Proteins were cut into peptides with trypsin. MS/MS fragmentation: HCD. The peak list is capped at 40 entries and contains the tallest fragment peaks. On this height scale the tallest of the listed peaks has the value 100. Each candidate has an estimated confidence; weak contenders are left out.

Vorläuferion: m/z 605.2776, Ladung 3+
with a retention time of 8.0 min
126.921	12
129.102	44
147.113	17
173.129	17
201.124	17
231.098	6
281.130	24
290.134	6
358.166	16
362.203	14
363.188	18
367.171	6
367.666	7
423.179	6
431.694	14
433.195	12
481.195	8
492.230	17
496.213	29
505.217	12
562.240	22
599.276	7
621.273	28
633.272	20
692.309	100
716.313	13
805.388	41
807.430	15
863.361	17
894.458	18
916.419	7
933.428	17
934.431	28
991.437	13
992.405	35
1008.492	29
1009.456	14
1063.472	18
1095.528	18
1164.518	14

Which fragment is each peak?
147.113 y1 +K; 363.188 y3 +SE; 492.230 y4 +E; 621.273 y5 +E; 692.309 y6 +A; 805.388 y7 +I; 934.431 y8 +E; 1063.472 y9 +E; 1164.518 y10 +T; 290.134 b5^2; 505.217 b9^2; 129.102 y1-H2O; 916.419 y8-H2O; 433.195 b4-H2O; 562.240 b5-NH3; 281.130 b5-H2O^2; 633.272 b6-NH3; 367.171 b7-H2O^2; 367.666 b7-NH3^2; 863.361 b8-NH3; 431.694 b8-H2O^2; 991.437 b9-H2O; 992.405 b9-NH3; 496.213 b9-H2O^2; 599.276 precursor-H2O^3; 231.098 internal TE

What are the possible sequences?
QQGHQATEEIAEESEK 99%

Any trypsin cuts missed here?
There are none.

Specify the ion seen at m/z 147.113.
m/z 147.113 is identified as y1, representing the last residue (K), charge 1+.

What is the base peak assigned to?
Peak m/z 692.309 -> y6: the last 6 residues (AEESEK), charge 1+.

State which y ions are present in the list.
y1, y3, y4, y5, y6, y7, y8, y9 and y10.